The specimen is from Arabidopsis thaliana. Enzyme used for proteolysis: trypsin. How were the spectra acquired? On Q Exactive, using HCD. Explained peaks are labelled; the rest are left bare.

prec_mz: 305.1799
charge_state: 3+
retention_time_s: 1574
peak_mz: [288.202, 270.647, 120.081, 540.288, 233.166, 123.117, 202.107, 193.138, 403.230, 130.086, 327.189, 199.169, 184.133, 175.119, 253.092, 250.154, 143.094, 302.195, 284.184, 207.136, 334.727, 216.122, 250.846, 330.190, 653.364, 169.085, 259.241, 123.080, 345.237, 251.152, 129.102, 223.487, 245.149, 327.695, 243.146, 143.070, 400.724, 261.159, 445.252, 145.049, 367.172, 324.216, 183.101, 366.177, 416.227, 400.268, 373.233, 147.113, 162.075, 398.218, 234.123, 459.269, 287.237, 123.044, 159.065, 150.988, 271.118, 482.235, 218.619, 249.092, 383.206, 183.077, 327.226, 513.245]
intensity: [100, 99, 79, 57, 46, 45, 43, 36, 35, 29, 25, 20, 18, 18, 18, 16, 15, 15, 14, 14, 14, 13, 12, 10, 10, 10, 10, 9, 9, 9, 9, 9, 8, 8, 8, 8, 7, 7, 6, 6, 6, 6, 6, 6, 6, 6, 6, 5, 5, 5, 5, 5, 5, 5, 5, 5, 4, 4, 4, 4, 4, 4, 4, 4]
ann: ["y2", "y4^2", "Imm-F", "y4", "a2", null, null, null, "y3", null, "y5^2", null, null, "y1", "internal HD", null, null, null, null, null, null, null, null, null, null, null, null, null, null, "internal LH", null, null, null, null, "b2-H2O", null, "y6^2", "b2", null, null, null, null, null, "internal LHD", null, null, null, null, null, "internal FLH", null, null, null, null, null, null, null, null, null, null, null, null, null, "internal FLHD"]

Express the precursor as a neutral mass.
912.518 Da, calculated as (m/z − 1.00728) × 3.

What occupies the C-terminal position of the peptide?
Arginine (R)

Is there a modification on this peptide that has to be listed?
None.

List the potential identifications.
* LFLHDIR: confident, 98%

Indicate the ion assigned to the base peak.
The ion at m/z 288.202 is y2, corresponding to the last 2 residues (IR), charge 1+.

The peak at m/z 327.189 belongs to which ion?
That's y5^2 at m/z 327.189, in other words the last 5 residues (LHDIR), charge 2+.

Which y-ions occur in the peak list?
y1, y2, y3, y4, y5 and y6.